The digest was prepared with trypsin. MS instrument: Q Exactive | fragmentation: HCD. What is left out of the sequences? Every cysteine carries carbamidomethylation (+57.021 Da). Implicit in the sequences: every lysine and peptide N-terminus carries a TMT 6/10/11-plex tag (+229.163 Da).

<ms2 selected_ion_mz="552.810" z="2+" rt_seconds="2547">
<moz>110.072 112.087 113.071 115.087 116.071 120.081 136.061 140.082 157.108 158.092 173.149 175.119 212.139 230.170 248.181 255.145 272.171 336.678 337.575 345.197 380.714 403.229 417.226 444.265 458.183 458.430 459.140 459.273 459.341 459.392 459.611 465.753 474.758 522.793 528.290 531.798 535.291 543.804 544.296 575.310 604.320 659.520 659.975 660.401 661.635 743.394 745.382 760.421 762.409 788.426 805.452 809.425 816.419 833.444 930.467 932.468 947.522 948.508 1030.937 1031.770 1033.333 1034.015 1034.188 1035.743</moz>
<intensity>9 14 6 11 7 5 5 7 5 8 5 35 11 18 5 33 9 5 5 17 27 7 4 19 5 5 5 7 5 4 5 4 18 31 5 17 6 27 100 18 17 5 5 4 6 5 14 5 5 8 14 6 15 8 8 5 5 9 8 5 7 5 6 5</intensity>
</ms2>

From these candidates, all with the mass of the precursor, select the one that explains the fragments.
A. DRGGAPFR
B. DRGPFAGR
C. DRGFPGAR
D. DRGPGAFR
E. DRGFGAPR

E: DRGFGAPR.

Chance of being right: 0.95
Annotation: y1 (175.119) | y2 (272.171) | y6 (604.320) | y7 (760.421) | y7²⁺ (380.714) | b1 (345.197) | b5 (762.409) | b6 (833.444) | b6²⁺ (417.226) | b7²⁺ (465.753) | y1-H2O (157.108) | y1-NH3 (158.092) | y2-NH3 (255.145) | y7-NH3 (743.394) | b5-NH3 (745.382) | b6-NH3 (816.419) | a6 (805.452) | parent-H2O²⁺ (543.804) | parent-NH3²⁺ (544.296) | imm R-NH3 (112.087) | imm F (120.081) | whole tag (230.170)